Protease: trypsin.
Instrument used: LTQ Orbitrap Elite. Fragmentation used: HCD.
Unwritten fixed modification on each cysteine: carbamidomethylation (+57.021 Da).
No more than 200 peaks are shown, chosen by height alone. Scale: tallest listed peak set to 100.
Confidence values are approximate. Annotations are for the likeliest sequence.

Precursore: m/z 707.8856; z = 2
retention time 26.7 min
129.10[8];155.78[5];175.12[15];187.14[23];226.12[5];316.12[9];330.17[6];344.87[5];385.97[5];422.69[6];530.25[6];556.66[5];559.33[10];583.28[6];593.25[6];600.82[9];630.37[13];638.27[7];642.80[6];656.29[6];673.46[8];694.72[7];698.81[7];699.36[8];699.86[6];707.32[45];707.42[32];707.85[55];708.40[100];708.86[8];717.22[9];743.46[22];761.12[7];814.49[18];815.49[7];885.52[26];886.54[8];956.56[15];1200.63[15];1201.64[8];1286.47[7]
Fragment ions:
y1 +R 175.12
y5 559.33
y6 +A 630.37
y7 +L 743.46
y8 +A 814.49
y9 +A 885.52
y10 +A 956.56
y12 +DE 1200.63
y12^2 600.82
b3 +TLD 330.17
b5 +EA 530.25
a2 187.14
internal-DEA 316.12
y8 M+1 815.49
y12 M+1 1201.64
Top candidate: TLDEAAALAAANKR
Reliability: high, 99%
Modified residues: none
Formula: C59H103N19O21
Theoretical neutral mass: 1413.7576 Da
Precursor mass error: -0.7 ppm
Intensity explained: 35%
Cleavages seen: 9 of 13
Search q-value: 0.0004
Observed mass: 1413.757 Da